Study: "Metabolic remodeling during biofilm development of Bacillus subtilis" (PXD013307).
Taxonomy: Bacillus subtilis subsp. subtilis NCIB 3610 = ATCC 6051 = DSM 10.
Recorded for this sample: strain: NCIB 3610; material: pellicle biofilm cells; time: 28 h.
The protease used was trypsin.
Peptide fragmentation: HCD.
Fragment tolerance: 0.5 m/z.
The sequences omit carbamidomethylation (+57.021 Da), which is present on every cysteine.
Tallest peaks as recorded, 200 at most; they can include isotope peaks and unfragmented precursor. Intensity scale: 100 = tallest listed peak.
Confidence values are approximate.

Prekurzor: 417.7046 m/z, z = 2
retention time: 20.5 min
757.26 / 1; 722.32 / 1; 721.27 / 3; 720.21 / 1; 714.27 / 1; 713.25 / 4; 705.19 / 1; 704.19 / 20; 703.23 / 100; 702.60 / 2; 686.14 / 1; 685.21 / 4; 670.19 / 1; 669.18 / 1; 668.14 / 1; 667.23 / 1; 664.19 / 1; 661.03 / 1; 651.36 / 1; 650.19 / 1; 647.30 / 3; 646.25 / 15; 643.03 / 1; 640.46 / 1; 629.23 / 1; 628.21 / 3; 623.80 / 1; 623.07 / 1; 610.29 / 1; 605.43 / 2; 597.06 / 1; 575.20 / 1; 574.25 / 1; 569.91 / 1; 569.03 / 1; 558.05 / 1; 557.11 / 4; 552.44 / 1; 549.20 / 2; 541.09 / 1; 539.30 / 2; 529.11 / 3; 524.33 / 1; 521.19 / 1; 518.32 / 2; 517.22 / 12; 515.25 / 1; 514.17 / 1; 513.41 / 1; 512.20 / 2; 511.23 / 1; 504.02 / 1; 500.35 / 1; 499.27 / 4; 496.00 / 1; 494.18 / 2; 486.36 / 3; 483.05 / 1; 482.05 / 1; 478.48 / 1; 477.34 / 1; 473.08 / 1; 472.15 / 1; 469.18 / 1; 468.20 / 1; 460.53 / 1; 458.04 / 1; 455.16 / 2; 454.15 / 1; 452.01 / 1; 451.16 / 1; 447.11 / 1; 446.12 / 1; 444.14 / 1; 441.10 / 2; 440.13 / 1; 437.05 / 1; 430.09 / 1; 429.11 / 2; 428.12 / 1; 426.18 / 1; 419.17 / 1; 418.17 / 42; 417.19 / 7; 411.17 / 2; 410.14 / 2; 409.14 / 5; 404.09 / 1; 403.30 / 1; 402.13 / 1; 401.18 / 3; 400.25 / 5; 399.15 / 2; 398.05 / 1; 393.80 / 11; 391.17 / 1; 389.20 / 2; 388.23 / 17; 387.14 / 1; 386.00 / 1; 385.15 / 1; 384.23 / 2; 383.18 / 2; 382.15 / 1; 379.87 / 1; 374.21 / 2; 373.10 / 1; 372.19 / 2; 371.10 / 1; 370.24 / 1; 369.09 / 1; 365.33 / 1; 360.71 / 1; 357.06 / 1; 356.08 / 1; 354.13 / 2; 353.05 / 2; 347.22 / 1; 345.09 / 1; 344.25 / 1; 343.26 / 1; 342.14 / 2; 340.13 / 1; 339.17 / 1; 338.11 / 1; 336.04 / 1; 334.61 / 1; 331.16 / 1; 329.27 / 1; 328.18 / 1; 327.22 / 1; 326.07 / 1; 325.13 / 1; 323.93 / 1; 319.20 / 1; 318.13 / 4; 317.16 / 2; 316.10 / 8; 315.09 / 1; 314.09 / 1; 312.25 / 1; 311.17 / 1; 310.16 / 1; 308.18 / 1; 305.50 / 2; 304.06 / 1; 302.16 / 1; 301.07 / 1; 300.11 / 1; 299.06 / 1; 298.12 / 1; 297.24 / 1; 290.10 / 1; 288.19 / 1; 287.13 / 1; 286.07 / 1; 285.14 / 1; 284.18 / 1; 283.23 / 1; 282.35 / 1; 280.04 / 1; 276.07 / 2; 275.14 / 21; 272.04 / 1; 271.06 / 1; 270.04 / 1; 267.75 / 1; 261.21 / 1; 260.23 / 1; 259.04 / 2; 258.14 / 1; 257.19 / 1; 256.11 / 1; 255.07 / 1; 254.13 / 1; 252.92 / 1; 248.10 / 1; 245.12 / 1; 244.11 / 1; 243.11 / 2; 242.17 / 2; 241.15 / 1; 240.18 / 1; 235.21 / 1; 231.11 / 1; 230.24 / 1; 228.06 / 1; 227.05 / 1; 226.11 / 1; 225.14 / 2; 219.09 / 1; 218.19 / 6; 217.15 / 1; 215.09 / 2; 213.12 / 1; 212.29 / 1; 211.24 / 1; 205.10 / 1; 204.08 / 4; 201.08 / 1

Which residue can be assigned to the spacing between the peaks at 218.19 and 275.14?
The two peaks differ by 56.95; this matches glycine (G), residue mass 57.02.

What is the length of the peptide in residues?
Its length is 8 residues.

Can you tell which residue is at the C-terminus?
Lysine (K)

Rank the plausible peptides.
MGEELGAK
P(correct): 0.99

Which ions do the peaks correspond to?
y2 at 218.19, y3 at 275.14, b3 at 318.13, y4 at 388.23, y4 isotope at 389.20, b4-H2O at 429.11, b4-H2O isotope at 430.09, y5-H2O at 499.27, y5-H2O isotope at 500.35, y5 at 517.22, y5 isotope at 518.32, y6-H2O at 628.21, y6-H2O isotope at 629.23, y6 at 646.25, y6 isotope at 647.30, y7 at 703.23, y7 isotope at 704.19

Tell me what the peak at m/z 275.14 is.
m/z 275.14 = y3; the last 3 residues (GAK), charge 1+.